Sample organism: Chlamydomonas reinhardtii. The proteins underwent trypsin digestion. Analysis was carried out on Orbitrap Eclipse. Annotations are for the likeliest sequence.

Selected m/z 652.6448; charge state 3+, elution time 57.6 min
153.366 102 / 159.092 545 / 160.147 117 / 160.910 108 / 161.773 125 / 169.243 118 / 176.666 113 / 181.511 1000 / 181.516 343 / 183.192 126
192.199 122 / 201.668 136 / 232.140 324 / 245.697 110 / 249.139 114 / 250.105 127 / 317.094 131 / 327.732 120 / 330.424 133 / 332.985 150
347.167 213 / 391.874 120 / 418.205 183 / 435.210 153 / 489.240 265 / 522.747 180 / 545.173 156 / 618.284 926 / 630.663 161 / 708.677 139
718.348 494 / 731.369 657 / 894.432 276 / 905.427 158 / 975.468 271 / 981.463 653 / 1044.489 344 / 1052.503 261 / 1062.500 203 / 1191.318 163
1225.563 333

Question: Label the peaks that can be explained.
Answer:
- y_2, 232.140
- y_3, 347.167
- y_4, 418.205
- y_5, 489.240
- y_6, 618.284
- y_7, 731.369
- y_8, 894.432
- y_9, 981.463
- y_10, 1052.503
- b_8, 718.348
- b_10, 975.468
- b_11, 1062.500
- b_12, 1225.563
- b_11-H2O, 1044.489
- b_11-H2O++, 522.747
- Imm-W, 159.092

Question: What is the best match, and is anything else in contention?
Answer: RGGSSVSSWASYLEAADGR
Assignment confidence: 99%
Other candidates: none

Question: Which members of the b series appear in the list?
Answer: b8, b10, b11 and b12.

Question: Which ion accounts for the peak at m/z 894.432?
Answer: m/z 894.432 corresponds to y_8, i.e. the last 8 residues (YLEAADGR), charge 1+.

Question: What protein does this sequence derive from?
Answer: Cyclic nucleotide-binding domain-containing protein (CHLRE_02g098750v5, A0A2K3E228), residues 1244 to 1262.

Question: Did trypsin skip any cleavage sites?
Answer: Uncut after R1; total 1.